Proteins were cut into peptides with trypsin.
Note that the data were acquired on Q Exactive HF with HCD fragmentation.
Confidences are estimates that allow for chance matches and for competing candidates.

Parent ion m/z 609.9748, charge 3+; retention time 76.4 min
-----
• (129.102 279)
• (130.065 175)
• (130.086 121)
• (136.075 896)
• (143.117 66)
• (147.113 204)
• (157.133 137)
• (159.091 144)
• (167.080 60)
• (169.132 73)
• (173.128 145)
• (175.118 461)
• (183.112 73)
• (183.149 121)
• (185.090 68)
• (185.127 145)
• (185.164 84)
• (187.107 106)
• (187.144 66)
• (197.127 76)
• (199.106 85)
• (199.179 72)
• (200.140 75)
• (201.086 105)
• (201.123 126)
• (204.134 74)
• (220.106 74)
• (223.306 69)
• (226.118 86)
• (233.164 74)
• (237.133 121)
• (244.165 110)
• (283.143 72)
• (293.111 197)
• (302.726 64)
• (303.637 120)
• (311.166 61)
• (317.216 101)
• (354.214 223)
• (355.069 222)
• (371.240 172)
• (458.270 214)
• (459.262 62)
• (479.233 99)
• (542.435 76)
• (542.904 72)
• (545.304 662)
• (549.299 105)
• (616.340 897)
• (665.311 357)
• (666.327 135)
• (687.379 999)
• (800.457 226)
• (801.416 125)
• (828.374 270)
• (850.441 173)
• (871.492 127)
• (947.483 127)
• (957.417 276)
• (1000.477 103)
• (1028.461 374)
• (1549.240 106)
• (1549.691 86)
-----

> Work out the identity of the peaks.
175.118 y1 +R; 371.240 y3 +PV; 458.270 y4 +S; 545.304 y5 +S; 616.340 y6 +A; 687.379 y7 +A; 800.457 y8 +L; 871.492 y9 +A; 237.133 b2 +VH; 479.233 b5 +ANG; 665.311 b6 +W; 828.374 b7 +Y; 957.417 b8 +E; 1028.461 b9 +A; 354.214 y3-NH3; 157.133 internal AL-CO; 167.080 internal SP-H2O; 169.132 internal PV-CO; 185.090 internal SP; 185.127 internal AL; 197.127 internal PV; 201.086 internal EA; 293.111 internal YE; 136.075 imm Y; 159.091 imm W

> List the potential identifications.
VHANGWYEALAASSPVR - 0.99